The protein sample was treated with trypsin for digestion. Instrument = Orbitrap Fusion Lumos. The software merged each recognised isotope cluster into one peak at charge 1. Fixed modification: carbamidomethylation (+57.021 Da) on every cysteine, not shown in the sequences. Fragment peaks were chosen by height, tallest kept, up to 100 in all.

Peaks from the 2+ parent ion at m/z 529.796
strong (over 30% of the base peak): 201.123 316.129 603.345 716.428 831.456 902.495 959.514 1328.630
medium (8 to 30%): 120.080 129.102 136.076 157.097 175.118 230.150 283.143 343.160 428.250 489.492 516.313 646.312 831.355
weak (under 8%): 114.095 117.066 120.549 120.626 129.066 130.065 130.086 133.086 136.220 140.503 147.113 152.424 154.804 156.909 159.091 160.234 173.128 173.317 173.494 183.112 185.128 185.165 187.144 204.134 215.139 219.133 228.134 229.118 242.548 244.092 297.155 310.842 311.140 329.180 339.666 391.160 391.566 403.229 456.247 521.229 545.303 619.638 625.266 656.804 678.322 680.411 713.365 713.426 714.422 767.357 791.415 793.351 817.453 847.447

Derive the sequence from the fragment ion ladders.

The uncharged mass of the precursor at m/z 529.796 (2+) is 1057.577 Da.

The y-ion series, read from the C-terminus, with a start of 19.018 (water plus a proton):
y1 175.118: +156.100 = R
y3 403.229: +228.111 = a mass that would fit D + L/I, or E + V, or M + P
y4 516.313: +113.084 = L/I
y5 603.345: +87.032 = S
y6 716.428: +113.083 = L/I
y7 831.456: +115.028 = D
y8 902.495: +71.039 = A
y9 959.514: +57.019 = G
The whole peptide (MH+) lies 99.07 above the last y ion, matching V

b series | from N-terminus | start H+ (1.007):
b? 157.097: +156.090 = a mass that would fit R, or G + V
b? 228.134: +71.037 = A
b? 343.160: +115.026 = D
b? 456.247: +113.087 = L/I

So far the sequence reads VGADLSL[gap 228.111]R, with masses in place of the unread parts. L stands for leucine or isoleucine, which have the same mass.

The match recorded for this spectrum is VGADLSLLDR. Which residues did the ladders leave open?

228.111: LD, 228.111 by calculation
Total: 1057.577 Da calculated, 1057.577 Da from the precursor.

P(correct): 99%
Fragment matches: 959.51: y9, 603.35: y5, 716.43: y6, 831.46: y7, 201.12: internal LS, 902.50: y8, 157.10: b2, 343.16: b4, 129.10: a2, 428.25: a5, 516.31: y4, 175.12: y1, 403.23: y3, 244.09: internal GAD, 456.25: b5, 228.13: b3, 229.12: internal DL, 183.11: internal LS-H2O, 173.13: internal LS-CO, 129.07: internal GA